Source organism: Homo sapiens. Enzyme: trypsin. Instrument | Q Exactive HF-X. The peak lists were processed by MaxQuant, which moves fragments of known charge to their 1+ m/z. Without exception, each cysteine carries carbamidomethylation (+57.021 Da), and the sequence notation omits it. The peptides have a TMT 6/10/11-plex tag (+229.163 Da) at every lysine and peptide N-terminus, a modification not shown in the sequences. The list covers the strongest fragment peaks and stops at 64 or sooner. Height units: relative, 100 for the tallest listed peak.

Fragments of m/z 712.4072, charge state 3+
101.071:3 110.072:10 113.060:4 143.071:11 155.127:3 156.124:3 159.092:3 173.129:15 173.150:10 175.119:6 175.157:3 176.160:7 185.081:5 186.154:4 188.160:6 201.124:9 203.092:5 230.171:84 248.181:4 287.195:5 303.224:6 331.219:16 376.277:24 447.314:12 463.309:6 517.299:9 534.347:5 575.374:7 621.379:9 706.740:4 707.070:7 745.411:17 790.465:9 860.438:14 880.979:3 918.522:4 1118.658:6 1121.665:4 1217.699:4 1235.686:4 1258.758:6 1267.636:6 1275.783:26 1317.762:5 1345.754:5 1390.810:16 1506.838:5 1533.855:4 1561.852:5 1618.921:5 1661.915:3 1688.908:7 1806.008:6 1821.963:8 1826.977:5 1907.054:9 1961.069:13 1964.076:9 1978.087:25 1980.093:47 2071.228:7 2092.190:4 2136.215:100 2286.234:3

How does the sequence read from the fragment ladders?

For precursor m/z 712.4072 and charge 3+: neutral mass 2134.200 Da.

y ions read from the C-terminal end; the starting point is water plus a proton (19.018):
y1 376.277: +357.259 = K(+229.16)
y2 447.314: +71.037 = A
y3 575.374: +128.060 = Q
y5 790.465: +215.091 = a gap, perhaps N + T, or Q + S
y6 918.522: +128.057 = Q
y7 1275.783: +357.261 = K(+229.16)
y8 1390.810: +115.027 = D
y10 1618.921: +228.111 = a gap, perhaps D + L/I, or E + V, or M + P
Remainder from the last y ion to MH+: 516.29 = a gap, perhaps M + R, or T + W, after taking off the terminal +229.16

b ions: N-terminus first, starting mass one proton (1.007):
b1 331.219: +330.212 = T with the terminal +229.16
b2 517.299: +186.080 = W
b4 745.411: +228.112 = a gap, perhaps D + L/I, or E + V, or M + P
b5 860.438: +115.027 = D
b6 1217.699: +357.261 = K(+229.16)
b7 1345.754: +128.055 = Q
b? 1688.908: +343.154 = an unread stretch
Subtract the last b ion from the whole peptide (MH+, less water): 428.29 = a gap, perhaps A + K(+229.16)

Result: TW<228.112>DKQ<215.091>QAK, incomplete where a mass is shown.

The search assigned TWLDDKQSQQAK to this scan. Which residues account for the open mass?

228.112: LD, 228.111 by calculation
215.091: SQ, 215.091 by calculation
Total: 2134.199 Da calculated, 2134.200 Da from the precursor.

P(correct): 0.99
Matched peaks: Imm-Q at 101.071; Imm-W at 159.092; cleaved tag at 230.171; a1 at 303.224; b1 at 331.219; y1 at 376.277; y2 at 447.314; b2 at 517.299; y3 at 575.374; precursor-NH3³⁺ at 706.740; precursor-NH3³⁺ 13C at 707.070; b4 at 745.411; y5 at 790.465; b5 at 860.438; y6 at 918.522; b6 at 1217.699; y7-NH3 at 1258.758; y7 at 1275.783; a7 at 1317.762; b7 at 1345.754; y8 at 1390.810; y10 at 1618.921; b10 at 1688.908